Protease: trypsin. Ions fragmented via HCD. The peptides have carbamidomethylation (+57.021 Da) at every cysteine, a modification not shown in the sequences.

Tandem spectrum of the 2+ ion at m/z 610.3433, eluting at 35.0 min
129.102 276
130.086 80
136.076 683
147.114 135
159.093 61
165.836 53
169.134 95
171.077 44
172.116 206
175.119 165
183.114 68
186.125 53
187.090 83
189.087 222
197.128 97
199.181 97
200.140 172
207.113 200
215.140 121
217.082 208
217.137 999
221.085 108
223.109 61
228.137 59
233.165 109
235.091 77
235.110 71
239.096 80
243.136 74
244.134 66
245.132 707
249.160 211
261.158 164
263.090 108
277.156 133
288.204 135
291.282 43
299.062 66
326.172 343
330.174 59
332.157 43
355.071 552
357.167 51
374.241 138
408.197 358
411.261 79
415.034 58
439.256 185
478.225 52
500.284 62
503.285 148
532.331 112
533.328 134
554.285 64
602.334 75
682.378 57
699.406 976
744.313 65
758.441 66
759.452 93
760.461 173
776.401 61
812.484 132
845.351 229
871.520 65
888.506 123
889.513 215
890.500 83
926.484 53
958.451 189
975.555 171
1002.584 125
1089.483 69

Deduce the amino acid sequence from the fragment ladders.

The precursor, m/z 610.3433 with charge state 2+, has neutral mass 1218.672 Da.

y-ion series, C-terminus onward, starting at 19.018 (water plus a proton):
y1 147.114: +128.096 = K
y2 261.158: +114.044 = N
y3 374.241: +113.083 = L/I
y4 503.285: +129.044 = E
y6 699.406: +196.121 = tentatively P + V, order unknown
y7 812.484: +113.078 = L/I
y8 975.555: +163.071 = Y
From the end of the y ladder to the whole peptide (MH+): 244.12 = tentatively F + P, or L/I + M, order unknown

b series, reading in from the N-terminus, initial value a proton (1.007):
b2 245.132: +244.125 = tentatively F + P, or L/I + M, order unknown
b3 408.197: +163.065 = Y

Sequence with mass gaps: <gap 244.125>YL<gap 196.121>ELNK. L = Leu or Ile.

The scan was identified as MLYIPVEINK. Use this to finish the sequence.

244.125 = ML (calculated 244.125)
196.121 = PV (calculated 196.121)
Whole peptide: calculated 1218.668 Da, measured 1218.672.

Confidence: 0.99
Peak identities: 129.10 -> y1-H2O | 130.09 -> y1-NH3 | 136.08 -> imm Y | 147.11 -> y1 | 169.13 -> internal-PV-CO | 197.13 -> internal-PV | 200.14 -> internal-IN-CO | 215.14 -> internal-EI-CO | 217.14 -> a2 | 228.14 -> internal-IN | 243.14 -> internal-EI | 245.13 -> b2 | 249.16 -> internal-LY-CO | 261.16 -> y2 | 277.16 -> internal-LY | 326.17 -> internal-PVE | 374.24 -> y3 | 408.20 -> b3 | 439.26 -> internal-IPVE | 503.29 -> y4 | 682.38 -> y6-NH3 | 699.41 -> y6 | 812.48 -> y7 | 975.56 -> y8